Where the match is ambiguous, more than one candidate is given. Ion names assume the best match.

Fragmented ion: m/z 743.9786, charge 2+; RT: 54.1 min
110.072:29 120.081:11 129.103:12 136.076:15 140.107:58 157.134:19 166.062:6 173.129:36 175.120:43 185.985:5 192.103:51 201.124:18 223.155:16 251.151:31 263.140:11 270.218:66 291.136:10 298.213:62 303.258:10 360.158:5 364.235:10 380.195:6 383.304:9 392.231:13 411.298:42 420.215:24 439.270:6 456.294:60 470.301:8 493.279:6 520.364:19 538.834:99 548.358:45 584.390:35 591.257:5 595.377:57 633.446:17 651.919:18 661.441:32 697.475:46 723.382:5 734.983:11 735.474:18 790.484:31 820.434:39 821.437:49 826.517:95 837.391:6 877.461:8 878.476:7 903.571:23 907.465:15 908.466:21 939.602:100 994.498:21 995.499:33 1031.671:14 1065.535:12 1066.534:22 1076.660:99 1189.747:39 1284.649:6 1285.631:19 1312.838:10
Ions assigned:
- 175.120: y1 +R
- 456.294: y4 +PAI
- 584.390: y5 +K
- 697.475: y6 +I
- 826.517: y7 +E
- 939.602: y8 +L
- 470.301: y8²⁺
- 1076.660: y9 +H
- 538.834: y9²⁺
- 1189.747: y10 +I
- 595.377: y10²⁺
- 651.919: y11²⁺ +L
- 298.213: b2 +K(prop)L
- 411.298: b3 +I
- 548.358: b4 +H
- 661.441: b5 +L
- 790.484: b6 +E
- 903.571: b7 +I
- 1031.671: b8 +K
- 1312.838: b11 +PAI
- 439.270: y4-NH3
- 157.134: a1
- 270.218: a2
- 383.304: a3
- 520.364: a4
- 633.446: a5
- 223.155: internal-IH-CO
- 251.151: internal-IH
- 364.235: internal-LIH
- 380.195: internal-HLE
- 493.279: internal-IHLE
- 110.072: immonium H
Possible identities:
1. K(prop)LIHLEIKPAIR - 90%
PTMs: propionylation on K1; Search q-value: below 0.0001; Measured neutral mass: 1485.943 Da; Order not shown by the fragments: P9-I11

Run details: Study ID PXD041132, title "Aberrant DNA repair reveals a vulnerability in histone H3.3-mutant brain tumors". The sample was taken from Homo sapiens. The sample: strain: U2OS; material: cells (histone gel bands from total extract). Proteins were digested with trypsin. The spectra come from Q Exactive HF, and fragmentation was by HCD.